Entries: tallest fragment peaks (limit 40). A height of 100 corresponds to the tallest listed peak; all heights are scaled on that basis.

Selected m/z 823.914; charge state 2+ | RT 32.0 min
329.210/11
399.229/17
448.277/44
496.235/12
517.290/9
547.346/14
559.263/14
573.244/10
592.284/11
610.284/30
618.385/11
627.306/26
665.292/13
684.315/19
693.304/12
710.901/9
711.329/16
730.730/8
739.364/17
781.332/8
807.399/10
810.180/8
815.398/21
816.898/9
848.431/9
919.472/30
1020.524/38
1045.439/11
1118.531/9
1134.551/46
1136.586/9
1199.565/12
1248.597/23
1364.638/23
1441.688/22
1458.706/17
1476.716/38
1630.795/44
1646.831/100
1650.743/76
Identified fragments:
399.229 → b4
448.277 → y4
496.235 → b5-NH3
547.346 → y5
559.263 → y11-NH3^2
610.284 → b6-NH3
618.385 → y6
627.306 → b6
711.329 → b7-NH3
815.398 → prec-NH3^2
848.431 → y8
919.472 → y9
1020.524 → y10
1134.551 → y11
1199.565 → b12
1248.597 → y12
1458.706 → y14-H2O
1476.716 → y14
1646.831 → prec
Assignment: GILDNNTADDAVTTVK [99%]
PTMs: none
Formula: C68H115N19O28
Theoretical neutral mass: 1645.8159 Da
Matched intensity: 60%
Peptide ends: one end was not made by the enzyme

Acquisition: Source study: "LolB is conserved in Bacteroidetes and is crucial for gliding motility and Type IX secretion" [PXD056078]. The sample originates from Flavobacterium johnsoniae. The protein sample was treated with trypsin for digestion. Acquisition was done on timsTOF Pro.